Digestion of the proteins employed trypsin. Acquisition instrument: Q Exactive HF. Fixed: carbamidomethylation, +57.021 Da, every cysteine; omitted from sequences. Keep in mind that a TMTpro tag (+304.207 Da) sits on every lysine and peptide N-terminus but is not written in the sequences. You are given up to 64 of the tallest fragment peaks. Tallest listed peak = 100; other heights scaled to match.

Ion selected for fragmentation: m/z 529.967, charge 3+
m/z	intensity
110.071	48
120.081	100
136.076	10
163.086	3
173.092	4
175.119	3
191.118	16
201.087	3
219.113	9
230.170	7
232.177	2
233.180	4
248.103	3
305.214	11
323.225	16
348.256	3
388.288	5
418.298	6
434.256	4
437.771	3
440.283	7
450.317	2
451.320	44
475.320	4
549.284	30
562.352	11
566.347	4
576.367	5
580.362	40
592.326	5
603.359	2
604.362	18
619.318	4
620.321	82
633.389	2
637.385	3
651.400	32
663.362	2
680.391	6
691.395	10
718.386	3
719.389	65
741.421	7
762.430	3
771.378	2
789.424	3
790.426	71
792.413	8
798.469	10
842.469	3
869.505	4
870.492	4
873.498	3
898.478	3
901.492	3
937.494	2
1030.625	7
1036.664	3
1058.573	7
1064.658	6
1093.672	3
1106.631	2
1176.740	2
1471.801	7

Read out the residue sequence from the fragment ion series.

The neutral mass of the precursor (m/z 529.967, 3+) is 1586.879 Da.

Starting from water plus a proton (19.018), the y series reads from the C-terminus:
y1 451.320: +432.302 = K(+304.21)
y2 580.362: +129.042 = E
y3 651.400: +71.038 = A
y4 798.469: +147.069 = F
y5 869.505: +71.036 = A
From the end of the y ladder to the whole peptide (MH+): 718.38 = an unresolved gap

In the b series, reading runs from the N-terminus and begins at a proton (1.007):
b1 434.256: +433.249 = E with the terminal +304.21
b2 549.284: +115.028 = D
b3 620.321: +71.037 = A
b4 719.389: +99.068 = V
b5 790.426: +71.037 = A
b6 937.494: +147.068 = F
From the last b ion to the whole peptide (MH+ - H2O): 632.38 = an unresolved gap

matched_peptide = EDAVAFAEK; calculated_mass = 1586.880 Da.

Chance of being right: 0.99
Ion assignments:
451.320 → y1
580.362 → y2
651.400 → y3
798.469 → y4
869.505 → y5
434.256 → b1
549.284 → b2
620.321 → b3
719.389 → b4
790.426 → b5
937.494 → b6
562.352 → y2-H2O
633.389 → y3-H2O
592.326 → a3
691.395 → a4
762.430 → a5
173.092 → internal AE-CO
191.118 → internal AF-CO
201.087 → internal AE
219.113 → internal AF
120.081 → Imm-F
305.214 → intact tag